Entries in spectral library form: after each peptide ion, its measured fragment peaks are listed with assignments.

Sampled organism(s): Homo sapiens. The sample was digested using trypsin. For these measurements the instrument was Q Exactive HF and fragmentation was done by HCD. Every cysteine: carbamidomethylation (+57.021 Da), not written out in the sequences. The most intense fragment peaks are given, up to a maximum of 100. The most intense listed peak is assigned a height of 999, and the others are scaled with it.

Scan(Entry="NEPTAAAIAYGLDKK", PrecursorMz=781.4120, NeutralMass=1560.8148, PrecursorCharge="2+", mzs=np.array([110.072, 120.081, 129.102, 130.086, 136.075, 143.118, 147.113, 159.092, 171.076, 171.113, 173.129, 175.119, 181.097, 185.056, 187.144, 199.072, 199.108, 199.181, 201.124, 211.144, 215.103, 215.139, 216.098, 226.083, 234.147, 244.094, 252.135, 262.152, 270.146, 275.208, 276.139, 303.422, 310.212, 321.179, 341.146, 341.186, 344.146, 389.222, 390.231, 392.183, 393.184, 394.208, 412.220, 484.251, 505.257, 506.268, 509.256, 519.291, 525.302, 553.804, 555.389, 560.340, 561.331, 581.303, 611.346, 618.329, 622.339, 650.868, 655.305, 659.872, 662.356, 665.862, 668.313, 674.868, 675.373, 689.396, 716.396, 717.401, 721.400, 723.404, 732.381, 753.405, 763.399, 764.345, 765.366, 767.391, 772.909, 773.401, 775.446, 775.962, 794.442, 814.445, 840.507, 850.459, 899.456, 907.525, 941.488, 955.052, 960.510, 978.544, 1012.561, 1044.535, 1049.602, 1055.552, 1106.607, 1120.642, 1221.694, 1231.658, 1257.747, 1318.741]), intensities=np.array([122, 201, 510, 92, 135, 68, 194, 79, 65, 161, 136, 228, 95, 83, 415, 149, 199, 104, 62, 62, 131, 117, 480, 233, 64, 429, 199, 117, 177, 200, 87, 62, 140, 67, 65, 182, 231, 60, 114, 73, 80, 67, 173, 73, 107, 99, 183, 390, 111, 88, 365, 195, 79, 181, 60, 65, 107, 74, 61, 999, 84, 72, 132, 72, 81, 66, 63, 256, 77, 258, 80, 165, 181, 115, 60, 84, 138, 121, 89, 64, 535, 79, 89, 147, 60, 381, 113, 90, 73, 620, 233, 89, 493, 98, 183, 355, 214, 61, 125, 664]), label=["", "", "y1-H2O", "y1-NH3", "imm Y", "int(GL-CO)", "y1", "", "", "int(GL)", "", "", "int(PT-H2O)", "", "", "", "int(PT)", "", "", "", "", "", "a2", "b2-H2O", "", "b2", "int(PTA-H2O)", "", "int(PTA)", "y2", "", "", "", "", "b3", "", "", "", "y3", "", "", "", "int(PTAAA)", "", "", "", "", "", "y10++", "", "", "y5", "", "", "y12++", "", "", "y13-H2O++", "b7", "y13++", "", "", "", "", "", "", "", "", "", "y6", "", "", "", "", "", "", "p-NH3++", "", "", "", "y7", "", "", "", "", "y8", "", "", "", "", "", "", "y10", "", "", "y11", "y12", "", "", "y13"])
Estimated probability: 99%